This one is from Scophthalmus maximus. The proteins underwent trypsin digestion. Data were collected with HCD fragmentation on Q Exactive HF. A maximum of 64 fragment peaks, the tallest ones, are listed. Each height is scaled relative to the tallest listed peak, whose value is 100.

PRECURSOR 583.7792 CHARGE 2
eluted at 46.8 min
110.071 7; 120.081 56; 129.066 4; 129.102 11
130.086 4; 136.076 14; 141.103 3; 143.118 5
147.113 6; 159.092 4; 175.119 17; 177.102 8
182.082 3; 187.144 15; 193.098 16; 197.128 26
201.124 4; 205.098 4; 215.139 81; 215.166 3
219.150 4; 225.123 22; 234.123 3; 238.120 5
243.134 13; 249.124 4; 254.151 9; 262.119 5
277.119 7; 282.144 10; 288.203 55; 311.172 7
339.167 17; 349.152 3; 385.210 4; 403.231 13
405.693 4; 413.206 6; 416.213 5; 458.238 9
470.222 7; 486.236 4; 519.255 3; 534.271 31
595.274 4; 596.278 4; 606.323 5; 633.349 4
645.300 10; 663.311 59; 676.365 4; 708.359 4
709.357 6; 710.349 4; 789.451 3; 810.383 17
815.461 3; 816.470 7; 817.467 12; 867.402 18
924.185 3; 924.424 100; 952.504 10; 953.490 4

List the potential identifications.
ELGGFEMDLR [very strong]

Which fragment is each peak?
175.119 = y1; 288.203 = y2; 403.231 = y3; 534.271 = y4; 663.311 = y5; 810.383 = y6; 405.693 = y6++; 867.402 = y7; 924.424 = y8; 519.255 = y9++; 243.134 = b2; 645.300 = y5-H2O; 225.123 = b2-H2O; 282.144 = b3-H2O; 339.167 = b4-H2O; 486.236 = b5-H2O; 215.139 = a2; 177.102 = int(GF-CO); 205.098 = int(GF); 249.124 = int(FE-CO); 262.119 = int(GGF); 277.119 = int(FE); 120.081 = imm(F)